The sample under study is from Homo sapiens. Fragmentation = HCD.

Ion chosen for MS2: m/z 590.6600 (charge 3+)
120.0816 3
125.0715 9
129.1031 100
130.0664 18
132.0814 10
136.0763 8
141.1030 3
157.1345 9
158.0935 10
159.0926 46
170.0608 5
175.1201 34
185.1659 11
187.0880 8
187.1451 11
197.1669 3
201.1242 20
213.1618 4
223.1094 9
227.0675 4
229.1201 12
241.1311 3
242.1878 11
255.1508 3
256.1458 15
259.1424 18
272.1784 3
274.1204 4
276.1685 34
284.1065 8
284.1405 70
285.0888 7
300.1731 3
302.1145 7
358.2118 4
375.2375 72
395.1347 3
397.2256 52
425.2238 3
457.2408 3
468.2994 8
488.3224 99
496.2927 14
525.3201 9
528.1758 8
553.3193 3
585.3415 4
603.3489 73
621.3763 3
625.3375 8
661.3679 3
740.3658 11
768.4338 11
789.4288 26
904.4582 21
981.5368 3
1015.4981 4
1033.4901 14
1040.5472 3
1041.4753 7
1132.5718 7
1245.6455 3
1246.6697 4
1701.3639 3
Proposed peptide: LKPWLVEDWDLVTR
Conf.: confident
Alternatives: none in contention
PTMs: none | Molecular formula: C84H128N20O22 | Monoisotopic mass: 1768.9512 Da | Error: +3.9 ppm | Cleavages seen: 10 of 13 | From protein: Mortality factor 4-like protein 2 (MORF4L2, Q15014) | Neutral mass: 1768.958 Da | Order not fixed by the main ion series: L1-K2, P3-W4, V6-E7
Fragment assignments: y(1) (175.1201) | y(2) (276.1685) | y(3) (375.2375) | y(4) (488.3224) | y(5) (603.3489) | y(6) (789.4288) | y(7) (904.4582) | y(9) (1132.5718) | y(10) (1245.6455) | b(2) (242.1878) | b(4) (525.3201) | y(1)-NH3 (158.0935) | y(2)-NH3 (259.1424) | y(3)-NH3 (358.2118) | y(5)-H2O (585.3415) | y(8)-H2O (1015.4981) | b(5)-NH3 (621.3763) | LV-CO internal (185.1659) | VT internal (201.1242) | LV internal (213.1618) | VE internal (229.1201) | PW-CO internal (256.1458) | WL-CO internal (272.1784) | DW-CO internal (274.1204) | PW internal (284.1405) | WL internal (300.1731) | DW internal (302.1145) | PWL internal (397.2256) | PWLV internal (496.2927) | PWLVE internal (625.3375) | PWLVED internal (740.3658) | W immonium (159.0926)